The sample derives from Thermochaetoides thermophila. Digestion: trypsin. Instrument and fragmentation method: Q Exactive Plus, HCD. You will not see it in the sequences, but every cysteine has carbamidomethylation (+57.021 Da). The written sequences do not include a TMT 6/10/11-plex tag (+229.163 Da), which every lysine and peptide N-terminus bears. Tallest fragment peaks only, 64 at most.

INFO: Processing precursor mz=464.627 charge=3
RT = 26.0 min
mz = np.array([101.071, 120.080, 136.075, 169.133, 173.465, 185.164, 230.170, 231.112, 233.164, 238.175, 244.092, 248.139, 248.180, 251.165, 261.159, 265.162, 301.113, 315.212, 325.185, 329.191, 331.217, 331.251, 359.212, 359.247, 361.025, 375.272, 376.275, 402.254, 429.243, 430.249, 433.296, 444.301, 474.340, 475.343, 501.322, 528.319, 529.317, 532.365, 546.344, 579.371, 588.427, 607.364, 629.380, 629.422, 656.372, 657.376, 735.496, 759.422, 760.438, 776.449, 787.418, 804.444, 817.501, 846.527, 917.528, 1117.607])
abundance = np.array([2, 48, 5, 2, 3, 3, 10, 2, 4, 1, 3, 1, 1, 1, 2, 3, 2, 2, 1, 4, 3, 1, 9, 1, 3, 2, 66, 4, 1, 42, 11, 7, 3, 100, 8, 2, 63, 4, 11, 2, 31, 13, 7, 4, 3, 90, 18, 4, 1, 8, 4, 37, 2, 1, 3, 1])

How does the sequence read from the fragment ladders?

Precursor: m/z 464.627; charge: 3+; neutral mass: 1390.859 Da.

The y-ion series, read from the C-terminus, with a start of 19.018 (water plus a proton):
y1 376.275: +357.257 = K(+229.16)
y2 475.343: +99.068 = V
y3 588.427: +113.084 = L/I
y4 735.496: +147.069 = F
Subtracting the last y ion from MH+: 656.37 = residues not identified by this step

The b ladder begins at 1.007 (a proton) and is read from the N-terminus:
b1 359.212: +358.205 = E with the terminal +229.16
b2 430.249: +71.037 = A
b3 529.317: +99.068 = V
b4 657.376: +128.059 = Q
b5 804.444: +147.068 = F
b6 917.528: +113.084 = L/I
Step from the last b ion to MH+ less water: 456.33 = a gap, perhaps K(+229.16) + V

The matching sequence is EAVQFLVK, which has a calculated mass of 1390.859 Da. Note that the steps do not separate L from I.

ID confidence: very high, 99%
Marked peaks:
475.343,y2
657.376,b4
376.275,y1
529.317,b3
120.080,F immonium
430.249,b2
804.444,b5
588.427,y3
735.496,y4
230.170,whole tag
359.212,b1
776.449,a5
501.322,a3
629.380,a4
402.254,a2
787.418,b5-17
233.164,int FL-28
917.528,b6
331.217,a1
101.071,Q immonium
261.159,int FL
846.527,y5-17
238.175,y2^2+
359.247,y1-17